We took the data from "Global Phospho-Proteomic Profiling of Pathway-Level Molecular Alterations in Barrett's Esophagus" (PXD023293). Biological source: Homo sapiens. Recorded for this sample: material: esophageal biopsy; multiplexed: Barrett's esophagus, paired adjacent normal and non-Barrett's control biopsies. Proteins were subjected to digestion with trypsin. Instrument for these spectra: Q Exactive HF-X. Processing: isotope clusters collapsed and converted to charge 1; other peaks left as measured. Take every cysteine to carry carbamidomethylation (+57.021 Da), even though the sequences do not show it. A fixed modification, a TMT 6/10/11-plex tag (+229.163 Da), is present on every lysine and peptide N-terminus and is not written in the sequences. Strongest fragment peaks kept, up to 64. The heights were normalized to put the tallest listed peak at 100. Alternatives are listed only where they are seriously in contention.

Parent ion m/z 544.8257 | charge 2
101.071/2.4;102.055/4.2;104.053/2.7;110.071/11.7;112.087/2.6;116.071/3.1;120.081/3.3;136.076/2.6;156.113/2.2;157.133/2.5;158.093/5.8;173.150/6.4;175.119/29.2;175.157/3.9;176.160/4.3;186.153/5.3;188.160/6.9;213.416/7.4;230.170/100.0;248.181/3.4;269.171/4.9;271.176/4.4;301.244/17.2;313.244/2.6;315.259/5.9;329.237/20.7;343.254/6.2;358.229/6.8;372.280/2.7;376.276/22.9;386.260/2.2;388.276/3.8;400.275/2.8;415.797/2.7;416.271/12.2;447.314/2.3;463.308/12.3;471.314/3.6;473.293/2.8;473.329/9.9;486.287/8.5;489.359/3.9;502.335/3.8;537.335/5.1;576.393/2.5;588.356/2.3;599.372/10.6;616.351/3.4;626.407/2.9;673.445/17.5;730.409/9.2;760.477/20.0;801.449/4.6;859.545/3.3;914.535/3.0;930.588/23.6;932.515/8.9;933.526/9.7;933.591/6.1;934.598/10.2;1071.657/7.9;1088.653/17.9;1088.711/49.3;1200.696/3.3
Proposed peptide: QQIMALR (0.90)
Modifications: only the fixed ones | Elemental formula: C44[13C]4H86N13[15N]O12S | Precursor mass error: -0.6 ppm | Bond coverage: 6 of 6 | Species: Homo sapiens
Peak annotations:
m/z 230.170: cleaved tag
m/z 175.119: y1
m/z 599.372: b3
m/z 730.409: b4
m/z 486.287: b2
m/z 358.229: b1
m/z 158.093: y1-NH3
m/z 801.449: b5
m/z 271.176: y2-NH3
m/z 914.535: b6
m/z 104.053: Imm-M
m/z 112.087: Imm-R-NH3
m/z 101.071: Imm-Q